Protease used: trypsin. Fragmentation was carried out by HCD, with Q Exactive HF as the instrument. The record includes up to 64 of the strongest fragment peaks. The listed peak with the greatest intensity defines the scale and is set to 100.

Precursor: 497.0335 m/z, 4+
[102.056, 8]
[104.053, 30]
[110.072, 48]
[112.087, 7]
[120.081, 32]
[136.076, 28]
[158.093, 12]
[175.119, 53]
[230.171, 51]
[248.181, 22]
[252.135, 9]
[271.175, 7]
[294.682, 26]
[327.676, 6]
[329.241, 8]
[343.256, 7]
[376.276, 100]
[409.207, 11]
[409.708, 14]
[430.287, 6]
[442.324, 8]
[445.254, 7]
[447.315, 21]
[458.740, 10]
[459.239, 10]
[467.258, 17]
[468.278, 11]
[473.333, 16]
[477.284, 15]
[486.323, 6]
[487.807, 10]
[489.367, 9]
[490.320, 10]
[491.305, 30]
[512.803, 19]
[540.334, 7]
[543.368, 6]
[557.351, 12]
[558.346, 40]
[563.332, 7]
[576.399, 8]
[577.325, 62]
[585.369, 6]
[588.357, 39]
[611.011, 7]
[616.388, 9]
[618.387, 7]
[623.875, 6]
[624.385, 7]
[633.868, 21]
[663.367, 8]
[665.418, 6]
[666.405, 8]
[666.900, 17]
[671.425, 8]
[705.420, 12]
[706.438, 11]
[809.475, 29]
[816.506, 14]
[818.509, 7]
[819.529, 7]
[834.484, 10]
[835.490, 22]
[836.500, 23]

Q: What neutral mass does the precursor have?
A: It comes to 1984.105 Da, via (m/z − 1.00728) × 4.

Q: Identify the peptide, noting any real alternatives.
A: [TMT6plex]-SSVLVTHAELMPDK[TMT6plex]
Confidence: 0.99

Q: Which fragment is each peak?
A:
immonium E	102.056
immonium M	104.053
immonium H	110.072
intact tag	230.171
y3++	294.682
y1	376.276
b7-H2O++	468.278
b7++	477.284
y2	491.305
b8++	512.803
b9++	577.325
y3	588.357
b4	616.388
b10++	633.868
b6	816.506

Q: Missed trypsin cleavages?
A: None were missed.

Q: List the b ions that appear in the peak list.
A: b4, b6, b7, b8, b9 and b10.

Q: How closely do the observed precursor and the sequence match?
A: Calculated m/z 497.0340 implies an error of -1.0 ppm.